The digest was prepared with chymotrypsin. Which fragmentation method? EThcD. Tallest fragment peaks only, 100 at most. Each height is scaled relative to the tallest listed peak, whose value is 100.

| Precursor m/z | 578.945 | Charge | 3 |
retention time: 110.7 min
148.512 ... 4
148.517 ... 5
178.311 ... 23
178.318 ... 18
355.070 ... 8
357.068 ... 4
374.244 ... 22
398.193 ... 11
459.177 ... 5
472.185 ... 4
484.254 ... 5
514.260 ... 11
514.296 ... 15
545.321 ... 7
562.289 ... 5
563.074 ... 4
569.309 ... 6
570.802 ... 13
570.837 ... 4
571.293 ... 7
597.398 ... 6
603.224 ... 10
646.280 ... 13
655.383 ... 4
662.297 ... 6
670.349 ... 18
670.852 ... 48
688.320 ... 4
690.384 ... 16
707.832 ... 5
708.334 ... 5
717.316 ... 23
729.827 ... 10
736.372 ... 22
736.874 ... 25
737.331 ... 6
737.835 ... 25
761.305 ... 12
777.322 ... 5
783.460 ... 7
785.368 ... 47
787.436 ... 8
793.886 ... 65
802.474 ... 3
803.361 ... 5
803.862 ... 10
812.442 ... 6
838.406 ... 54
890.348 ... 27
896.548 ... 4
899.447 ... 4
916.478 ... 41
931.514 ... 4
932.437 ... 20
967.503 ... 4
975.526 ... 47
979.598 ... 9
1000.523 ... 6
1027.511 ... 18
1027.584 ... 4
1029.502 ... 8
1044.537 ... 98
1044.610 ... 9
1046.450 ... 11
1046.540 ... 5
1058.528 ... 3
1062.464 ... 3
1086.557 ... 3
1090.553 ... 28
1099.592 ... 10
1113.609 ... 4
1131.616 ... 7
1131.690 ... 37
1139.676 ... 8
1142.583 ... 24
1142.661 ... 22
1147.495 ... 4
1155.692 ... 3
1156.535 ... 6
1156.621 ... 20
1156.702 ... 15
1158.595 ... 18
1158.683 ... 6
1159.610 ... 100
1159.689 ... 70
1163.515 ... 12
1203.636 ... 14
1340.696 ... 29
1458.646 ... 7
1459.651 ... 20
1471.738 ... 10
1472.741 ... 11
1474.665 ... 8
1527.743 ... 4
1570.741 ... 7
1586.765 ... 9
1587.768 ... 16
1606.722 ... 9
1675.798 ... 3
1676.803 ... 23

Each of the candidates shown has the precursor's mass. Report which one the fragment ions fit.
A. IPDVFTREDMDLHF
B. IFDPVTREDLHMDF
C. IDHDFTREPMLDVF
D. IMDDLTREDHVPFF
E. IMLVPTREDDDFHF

B
b, y, c and z ions that find a matching peak: 16 for A, 25 for B, 4 for C, 6 for D and 7 for E.

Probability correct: 99%
Marked peaks: internal-REDL = 514.260, z5 = 646.280, y5 = 662.297, c11 2+ = 670.852, c6 = 690.384, z12 2+ = 729.827, c12 2+ = 736.372, c12 2+ 13C = 736.874, y12 2+ = 737.835, z6 = 761.305, y6 = 777.322, b13 2+ = 785.368, c13 2+ = 793.886, z13 2+ = 803.361, z13 2+ 13C = 803.862, z7 = 890.348, c8 = 975.526, z8 = 1046.450, y8 = 1062.464, c9 = 1090.553, z9 = 1147.495, y9 = 1163.515, c10 = 1203.636, c11 = 1340.696, z12 = 1458.646, z12+H = 1459.651, c12 = 1471.738, c12 13C = 1472.741, y12 = 1474.665, c13 = 1586.765, c13 13C = 1587.768, z13+H = 1606.722